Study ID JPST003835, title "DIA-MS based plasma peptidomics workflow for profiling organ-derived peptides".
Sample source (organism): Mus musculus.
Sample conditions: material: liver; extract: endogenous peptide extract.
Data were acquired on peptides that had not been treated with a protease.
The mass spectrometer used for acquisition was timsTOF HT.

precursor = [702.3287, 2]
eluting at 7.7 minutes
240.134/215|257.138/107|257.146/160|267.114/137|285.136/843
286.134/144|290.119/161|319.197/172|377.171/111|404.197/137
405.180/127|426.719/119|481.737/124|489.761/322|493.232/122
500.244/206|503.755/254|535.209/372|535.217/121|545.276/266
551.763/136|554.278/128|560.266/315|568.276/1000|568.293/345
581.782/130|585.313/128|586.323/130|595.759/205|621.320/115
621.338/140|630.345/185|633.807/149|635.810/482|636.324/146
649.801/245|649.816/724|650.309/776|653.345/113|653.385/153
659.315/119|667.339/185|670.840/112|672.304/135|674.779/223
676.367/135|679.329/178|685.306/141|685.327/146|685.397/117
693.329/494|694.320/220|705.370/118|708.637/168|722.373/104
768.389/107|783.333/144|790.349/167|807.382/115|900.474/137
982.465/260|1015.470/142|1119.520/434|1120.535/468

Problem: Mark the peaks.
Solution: 535.217 y4, 783.333 y6 +FT, 982.465 y8 +AK, 1119.520 y9 +H, 560.266 y9 2+, 633.807 y10 2+ +F, 285.136 b2 +HF, 493.232 b4 +HA, 621.320 b5 +K, 768.389 b6 +F, 503.755 b8 2+ +TH, 568.276 b9 2+ +E, 649.801 b10 2+ +Y, 426.719 b7-NH3 2+, 257.138 a2, 693.329 precursor-H2O 2+

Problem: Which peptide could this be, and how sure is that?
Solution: HFHAKFTHEYS [confident, 99%]

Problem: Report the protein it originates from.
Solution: Alanine aminotransferase 1 (Gpt, Q8QZR5), residues 486 to 496.

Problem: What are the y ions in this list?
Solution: y4, y6, y8, y9 and y10.

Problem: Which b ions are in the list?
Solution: b2, b4, b5, b6, b8, b9 and b10.